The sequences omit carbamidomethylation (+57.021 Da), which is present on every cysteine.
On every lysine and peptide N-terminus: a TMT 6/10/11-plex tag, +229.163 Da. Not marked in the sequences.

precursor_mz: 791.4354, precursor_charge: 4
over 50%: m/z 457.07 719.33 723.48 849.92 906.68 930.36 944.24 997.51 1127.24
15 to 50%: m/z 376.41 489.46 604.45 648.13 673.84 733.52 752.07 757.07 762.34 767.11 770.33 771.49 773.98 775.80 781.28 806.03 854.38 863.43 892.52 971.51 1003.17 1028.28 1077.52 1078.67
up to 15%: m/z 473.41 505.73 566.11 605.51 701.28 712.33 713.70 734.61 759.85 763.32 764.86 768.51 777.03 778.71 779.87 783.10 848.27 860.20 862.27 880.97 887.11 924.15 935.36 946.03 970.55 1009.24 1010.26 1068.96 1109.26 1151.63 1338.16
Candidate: TKLESLSQVGPVNENVM(ox)EEDLK
Match confidence: 0.99
Theoretical neutral mass: 3161.7098 Da; Matched intensity: 26%; Bonds covered: 13 of 21; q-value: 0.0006; Protein: Zinc finger protein 638 (ZNF638, Q14966); Residues: 1819-1840; Taxon: Homo sapiens; Neutral mass: 3161.712 Da
Fragment assignments: {"y1": 376.41, "y2": 489.46, "b6^2+": 566.11, "y3": 604.45, "y3 isotope": 605.51, "y4": 733.52, "y4 isotope": 734.61, "y11^2+": 783.10, "b12^2+": 849.92, "y13^2+": 860.20, "b13^2+": 906.68, "b14^2+": 971.51, "b15^2+": 1028.28, "b16^2+": 1077.52, "b17^2+": 1151.63, "b20^2+": 1338.16}

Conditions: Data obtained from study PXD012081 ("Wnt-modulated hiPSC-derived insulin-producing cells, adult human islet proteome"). Material from Homo sapiens was analysed. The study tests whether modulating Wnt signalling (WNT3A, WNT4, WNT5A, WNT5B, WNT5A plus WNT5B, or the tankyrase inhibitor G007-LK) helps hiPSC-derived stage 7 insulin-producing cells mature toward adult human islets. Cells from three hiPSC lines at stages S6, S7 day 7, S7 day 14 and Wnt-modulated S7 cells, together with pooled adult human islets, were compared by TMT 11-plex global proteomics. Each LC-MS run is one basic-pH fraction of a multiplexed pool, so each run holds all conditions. Experimental condition: run type: fraction series; material: hiPSC-derived pancreatic endocrine cells and adult pancreatic islets (mixed in TMT pool); extract: basic pH reversed-phase peptide fraction. Peptides were generated by digestion with trypsin. Instrument used: Orbitrap Fusion. Fragmentation used: CID. Fragment m/z values are accurate only to about 0.5.